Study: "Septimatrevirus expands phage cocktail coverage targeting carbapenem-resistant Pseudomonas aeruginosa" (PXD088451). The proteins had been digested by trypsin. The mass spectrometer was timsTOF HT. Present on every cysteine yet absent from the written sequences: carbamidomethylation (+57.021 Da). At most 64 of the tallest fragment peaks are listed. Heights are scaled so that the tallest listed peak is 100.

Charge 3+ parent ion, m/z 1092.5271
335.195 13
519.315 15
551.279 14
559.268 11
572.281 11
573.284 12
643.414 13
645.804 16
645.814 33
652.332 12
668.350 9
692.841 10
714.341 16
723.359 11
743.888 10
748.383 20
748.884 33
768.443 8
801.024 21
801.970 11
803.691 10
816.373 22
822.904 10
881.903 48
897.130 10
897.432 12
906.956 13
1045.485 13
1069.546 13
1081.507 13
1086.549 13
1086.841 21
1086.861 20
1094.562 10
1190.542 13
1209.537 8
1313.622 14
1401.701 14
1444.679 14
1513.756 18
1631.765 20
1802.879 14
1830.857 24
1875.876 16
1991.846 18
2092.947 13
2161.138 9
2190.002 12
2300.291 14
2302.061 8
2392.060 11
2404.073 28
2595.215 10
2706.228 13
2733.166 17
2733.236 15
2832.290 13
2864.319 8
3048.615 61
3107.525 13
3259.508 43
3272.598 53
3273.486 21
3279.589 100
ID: INAICPDLSTVESIMN(+0.98)AFNDNTSTFAITSK
Est. probability: 75%
Competing matches: INAICPDLSTVESIMNAFN(+0.98)DNTSTFAITSK (confidence 10%); anything else (confidence 15%)
Measured neutral mass: 3274.559 Da
Interpreted peaks for the leading candidate: 335.195 [y3], 519.315 [y5], 572.281 [b5], 714.341 [y13-H2O^2], 723.359 [y13^2], 816.373 [y15^2], 881.903 [y16^2], 897.432 [b8], 1069.546 [y10], 1086.841 [prec-NH3^3], 1313.622 [b12], 1513.756 [b14], 1631.765 [y15], 1830.857 [b17], 1875.876 [y17], 2190.002 [b20-NH3], 2404.073 [b22-H2O], 2864.319 [y26]